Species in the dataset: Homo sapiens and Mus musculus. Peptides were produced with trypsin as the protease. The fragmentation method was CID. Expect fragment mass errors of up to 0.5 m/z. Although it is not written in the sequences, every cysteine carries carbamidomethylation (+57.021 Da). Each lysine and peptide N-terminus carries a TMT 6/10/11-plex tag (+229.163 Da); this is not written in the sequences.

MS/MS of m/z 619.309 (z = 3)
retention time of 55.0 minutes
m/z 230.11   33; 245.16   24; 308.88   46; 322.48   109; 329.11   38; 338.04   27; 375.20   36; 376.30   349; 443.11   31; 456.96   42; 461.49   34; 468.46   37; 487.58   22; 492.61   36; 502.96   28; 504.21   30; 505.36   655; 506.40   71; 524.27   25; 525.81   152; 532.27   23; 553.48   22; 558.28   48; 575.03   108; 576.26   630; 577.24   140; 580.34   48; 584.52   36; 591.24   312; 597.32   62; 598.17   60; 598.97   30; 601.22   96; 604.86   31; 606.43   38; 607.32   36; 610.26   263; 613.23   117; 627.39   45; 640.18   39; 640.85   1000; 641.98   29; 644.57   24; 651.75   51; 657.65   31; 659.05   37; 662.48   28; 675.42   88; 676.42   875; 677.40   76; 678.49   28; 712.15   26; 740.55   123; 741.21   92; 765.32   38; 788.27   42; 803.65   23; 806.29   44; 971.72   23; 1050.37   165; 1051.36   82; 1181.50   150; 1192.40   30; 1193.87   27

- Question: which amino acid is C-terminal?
  K = lysine.

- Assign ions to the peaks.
  376.30 y1; 505.36 y2; 576.26 y3; 675.42 y4; 461.49 y6++; 806.29 b5; 1050.37 b7; 1181.50 b8; 591.24 b8++; 640.85 b9++; 676.42 b10++; 741.21 b11++; 525.81 y7++ or b7++; 613.23 p-H2O+++; 506.40 y2 13C; 577.24 y3 13C; 1051.36 b7 13C

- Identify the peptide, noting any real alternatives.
  NADEFEDMVAEK - 99%

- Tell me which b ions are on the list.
  b5, b7, b8, b9, b10 and b11.

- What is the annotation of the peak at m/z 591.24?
  m/z 591.24 is assigned as b8++, that is, the first 8 residues (NADEFEDM), charge 2+.